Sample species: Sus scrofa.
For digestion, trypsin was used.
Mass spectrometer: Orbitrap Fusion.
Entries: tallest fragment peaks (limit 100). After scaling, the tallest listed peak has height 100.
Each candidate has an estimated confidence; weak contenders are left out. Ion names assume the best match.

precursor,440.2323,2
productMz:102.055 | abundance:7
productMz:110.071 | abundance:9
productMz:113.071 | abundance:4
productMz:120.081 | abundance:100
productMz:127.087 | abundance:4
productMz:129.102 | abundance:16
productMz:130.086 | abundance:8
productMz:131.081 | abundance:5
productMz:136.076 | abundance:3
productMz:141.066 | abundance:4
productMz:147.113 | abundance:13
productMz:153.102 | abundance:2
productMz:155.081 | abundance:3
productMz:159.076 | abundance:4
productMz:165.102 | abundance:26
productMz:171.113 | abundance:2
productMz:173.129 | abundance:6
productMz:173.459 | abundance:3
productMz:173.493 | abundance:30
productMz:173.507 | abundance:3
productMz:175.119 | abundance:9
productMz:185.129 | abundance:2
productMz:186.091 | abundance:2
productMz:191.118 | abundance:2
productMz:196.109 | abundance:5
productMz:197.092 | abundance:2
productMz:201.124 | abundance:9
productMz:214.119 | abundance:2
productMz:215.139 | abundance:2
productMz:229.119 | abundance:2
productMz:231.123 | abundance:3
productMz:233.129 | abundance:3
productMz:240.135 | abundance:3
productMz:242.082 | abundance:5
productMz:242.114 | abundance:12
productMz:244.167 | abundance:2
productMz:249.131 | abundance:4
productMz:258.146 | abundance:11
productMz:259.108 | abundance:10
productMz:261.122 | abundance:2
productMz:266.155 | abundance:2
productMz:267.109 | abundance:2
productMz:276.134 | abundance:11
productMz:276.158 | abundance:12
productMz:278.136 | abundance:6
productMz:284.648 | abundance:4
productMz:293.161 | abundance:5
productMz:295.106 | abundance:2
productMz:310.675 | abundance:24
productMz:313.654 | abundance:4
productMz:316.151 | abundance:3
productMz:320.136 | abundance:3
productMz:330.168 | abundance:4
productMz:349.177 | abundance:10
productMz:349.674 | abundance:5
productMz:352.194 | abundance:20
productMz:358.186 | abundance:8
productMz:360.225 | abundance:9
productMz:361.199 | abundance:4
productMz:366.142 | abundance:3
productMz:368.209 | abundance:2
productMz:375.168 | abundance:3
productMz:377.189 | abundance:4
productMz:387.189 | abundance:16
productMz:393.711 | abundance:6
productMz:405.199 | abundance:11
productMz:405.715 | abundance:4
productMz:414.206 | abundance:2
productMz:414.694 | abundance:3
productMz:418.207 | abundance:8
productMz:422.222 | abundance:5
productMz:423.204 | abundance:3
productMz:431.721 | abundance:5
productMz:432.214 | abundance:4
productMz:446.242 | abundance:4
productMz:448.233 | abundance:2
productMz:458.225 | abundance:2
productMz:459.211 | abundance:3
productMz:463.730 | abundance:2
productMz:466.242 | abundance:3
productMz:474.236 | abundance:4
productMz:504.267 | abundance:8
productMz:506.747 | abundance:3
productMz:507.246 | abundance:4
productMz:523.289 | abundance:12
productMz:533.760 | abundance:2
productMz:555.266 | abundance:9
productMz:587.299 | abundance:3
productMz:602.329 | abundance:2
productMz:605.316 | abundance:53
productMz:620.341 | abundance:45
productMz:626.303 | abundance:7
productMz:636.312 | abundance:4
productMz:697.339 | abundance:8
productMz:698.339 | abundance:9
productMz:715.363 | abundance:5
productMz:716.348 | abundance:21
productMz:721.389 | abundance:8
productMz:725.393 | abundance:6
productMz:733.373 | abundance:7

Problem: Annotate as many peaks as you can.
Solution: 147.113 -> y1 +K, 360.225 -> y4 +GGV, 523.289 -> y5 +Y, 620.341 -> y6 +P, 310.675 -> y6(2+), 721.389 -> y7 +T, 361.199 -> y7(2+), 159.076 -> b2 +GT, 129.102 -> y1-18, 130.086 -> y1-17, 352.194 -> y7-18(2+), 141.066 -> b2-18, 242.114 -> b3-18, 131.081 -> a2, 431.721 -> p-17(2+), 214.119 -> internal GGV, 375.168 -> internal PYGG, 474.236 -> internal PYGGV, 136.076 -> imm Y

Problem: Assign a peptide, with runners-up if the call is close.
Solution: GTTPYGGVK (prob. 99%)
Further peaks fit a co-eluting peptide: KHEAFESDLAAHQDR (4+, m/z 439.21): 175.119 -> y1, 418.207 -> y3, 466.242 -> b4, 555.266 -> y4, 626.303 -> y5, 697.339 -> y6